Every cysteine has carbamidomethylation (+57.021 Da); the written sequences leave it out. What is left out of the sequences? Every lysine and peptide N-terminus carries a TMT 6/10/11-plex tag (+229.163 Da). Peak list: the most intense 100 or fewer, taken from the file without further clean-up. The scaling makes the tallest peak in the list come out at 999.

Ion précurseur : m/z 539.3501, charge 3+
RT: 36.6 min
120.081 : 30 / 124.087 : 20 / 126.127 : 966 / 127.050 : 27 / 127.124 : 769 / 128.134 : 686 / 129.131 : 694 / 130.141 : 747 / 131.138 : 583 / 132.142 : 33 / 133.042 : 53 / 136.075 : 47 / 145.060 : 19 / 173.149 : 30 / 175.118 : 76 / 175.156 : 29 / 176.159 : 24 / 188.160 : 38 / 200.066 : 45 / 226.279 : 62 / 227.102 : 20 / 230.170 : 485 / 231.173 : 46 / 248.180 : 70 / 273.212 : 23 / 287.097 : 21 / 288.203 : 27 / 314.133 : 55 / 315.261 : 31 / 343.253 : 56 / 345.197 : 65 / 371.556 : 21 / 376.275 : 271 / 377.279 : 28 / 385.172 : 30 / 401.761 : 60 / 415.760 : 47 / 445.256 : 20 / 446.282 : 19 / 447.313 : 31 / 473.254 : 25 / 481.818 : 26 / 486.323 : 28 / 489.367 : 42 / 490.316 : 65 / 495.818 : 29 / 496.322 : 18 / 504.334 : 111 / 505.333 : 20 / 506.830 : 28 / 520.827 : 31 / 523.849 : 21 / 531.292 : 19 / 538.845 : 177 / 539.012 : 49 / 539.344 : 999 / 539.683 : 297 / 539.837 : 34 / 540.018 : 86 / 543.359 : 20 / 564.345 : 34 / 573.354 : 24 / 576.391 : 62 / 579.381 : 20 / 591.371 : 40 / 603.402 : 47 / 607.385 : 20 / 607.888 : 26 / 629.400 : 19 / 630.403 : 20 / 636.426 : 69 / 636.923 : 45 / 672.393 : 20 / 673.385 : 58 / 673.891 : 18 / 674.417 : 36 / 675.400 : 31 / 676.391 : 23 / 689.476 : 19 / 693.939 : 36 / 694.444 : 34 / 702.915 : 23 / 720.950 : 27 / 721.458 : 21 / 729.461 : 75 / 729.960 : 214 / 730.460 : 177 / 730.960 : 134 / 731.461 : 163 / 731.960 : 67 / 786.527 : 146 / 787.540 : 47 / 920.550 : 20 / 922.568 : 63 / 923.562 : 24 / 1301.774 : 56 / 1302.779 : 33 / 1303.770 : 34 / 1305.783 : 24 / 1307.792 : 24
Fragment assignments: 126.127 reporter ion | 127.124 reporter ion | 128.134 reporter ion | 129.131 reporter ion | 130.141 reporter ion | 131.138 reporter ion | 132.142 reporter ion isotope | 230.170 whole tag | 231.173 whole tag isotope | 345.197 b1 | 376.275 y1 | 377.279 y1 isotope | 415.760 b4++ | 445.256 a3 | 473.254 b3 | 486.323 internal GAK | 520.827 b6++ | 564.345 b7++ | 576.391 y3 | 636.426 y8++ | 636.923 y8++ isotope | 689.476 y4 | 786.527 y5
Top candidate: DGAKPLSLK
Confidence: 99%
Competing matches: n/a
PTMs: only the fixed ones | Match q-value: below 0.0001 | Species: Homo sapiens | Neutral mass: 1615.028 Da | Order not shown by the fragments: G2-A3

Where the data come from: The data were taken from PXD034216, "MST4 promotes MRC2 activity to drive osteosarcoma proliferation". The origin of the sample is Homo sapiens. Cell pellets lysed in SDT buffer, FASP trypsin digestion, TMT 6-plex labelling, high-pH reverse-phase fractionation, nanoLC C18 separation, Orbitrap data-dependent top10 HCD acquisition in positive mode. Recorded for this sample: strain: SaOS-2; material: osteosarcoma cells; tmt mix: MST4 overexpression and empty vector control, three replicates each. The protease used was trypsin. Peptides were fragmented with HCD and the spectra were recorded on Orbitrap Fusion.